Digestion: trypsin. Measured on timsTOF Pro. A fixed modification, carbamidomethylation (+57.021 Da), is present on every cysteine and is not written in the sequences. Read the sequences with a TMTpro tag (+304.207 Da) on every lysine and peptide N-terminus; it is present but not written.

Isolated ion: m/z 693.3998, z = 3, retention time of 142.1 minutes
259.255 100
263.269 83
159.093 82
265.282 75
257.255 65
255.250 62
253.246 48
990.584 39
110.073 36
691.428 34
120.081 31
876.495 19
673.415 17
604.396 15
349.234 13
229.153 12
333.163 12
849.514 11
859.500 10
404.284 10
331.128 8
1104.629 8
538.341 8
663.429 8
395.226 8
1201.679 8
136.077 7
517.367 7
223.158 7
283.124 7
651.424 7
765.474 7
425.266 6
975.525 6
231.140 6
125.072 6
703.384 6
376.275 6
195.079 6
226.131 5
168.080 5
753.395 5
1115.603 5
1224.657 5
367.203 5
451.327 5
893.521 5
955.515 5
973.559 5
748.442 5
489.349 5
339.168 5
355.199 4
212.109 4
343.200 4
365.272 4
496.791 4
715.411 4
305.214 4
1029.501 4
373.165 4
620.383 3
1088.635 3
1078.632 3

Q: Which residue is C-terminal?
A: Arginine (R)

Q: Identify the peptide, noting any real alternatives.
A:
* VISSWPNPQNLLHIR | 0.99

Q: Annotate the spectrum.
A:
mz,ion
425.266,y3
538.341,y4
651.424,y5
765.474,y6
893.521,y7
990.584,y8
1104.629,y9
1201.679,y10
404.284,b1
517.367,b2
604.396,b3
691.428,b4
748.442,y6-NH3
876.495,y7-NH3
973.559,y8-NH3
673.415,b4-H2O
859.500,b5-H2O
703.384,internal-PQNLLH
110.073,immonium H
159.093,immonium W
305.214,tag ion

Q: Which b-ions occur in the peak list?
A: b1, b2, b3 and b4.

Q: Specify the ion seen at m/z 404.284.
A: The ion observed at m/z 404.284 is b1. It represents the first residue (V), charge 1+.